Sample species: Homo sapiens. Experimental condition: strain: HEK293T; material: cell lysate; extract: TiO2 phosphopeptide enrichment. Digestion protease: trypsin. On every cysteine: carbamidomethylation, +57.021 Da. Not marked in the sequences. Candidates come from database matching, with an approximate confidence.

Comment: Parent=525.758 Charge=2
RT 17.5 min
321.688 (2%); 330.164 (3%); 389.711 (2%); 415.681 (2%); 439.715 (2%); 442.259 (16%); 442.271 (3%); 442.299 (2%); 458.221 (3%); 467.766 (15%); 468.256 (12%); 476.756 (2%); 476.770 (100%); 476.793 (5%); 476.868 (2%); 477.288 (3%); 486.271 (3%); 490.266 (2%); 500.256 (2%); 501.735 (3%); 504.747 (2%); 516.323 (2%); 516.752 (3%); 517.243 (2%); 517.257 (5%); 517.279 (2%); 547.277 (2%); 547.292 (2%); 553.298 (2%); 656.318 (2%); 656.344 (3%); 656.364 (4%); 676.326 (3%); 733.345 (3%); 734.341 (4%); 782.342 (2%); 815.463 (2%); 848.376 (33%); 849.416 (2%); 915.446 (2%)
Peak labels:
  517.279 y5
  676.326 b6
  500.256 y5-NH3
  656.344 y6-NH3
  389.711 b8-H3PO4²⁺
  476.770 precursor-H3PO4²⁺
  516.752 precursor-H2O²⁺
  517.243 precursor-NH3²⁺
Top candidate: LS(ph)PRAAAER (confidence 0.90)
PTMs: phosphorylation on S2; Molecular formula: C40H72N15O16P; Monoisotopic mass: 1049.5019 Da; Matched intensity: 44%; Backbone bonds with an ion: 2 of 8; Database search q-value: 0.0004; From protein: Dual specificity protein phosphatase 15 (DUSP15, Q9H1R2); Location: 191-199; Organism: Homo sapiens; Measured neutral mass: 1049.501 Da; Residues whose order the peaks leave open: L1-R4, A7-R9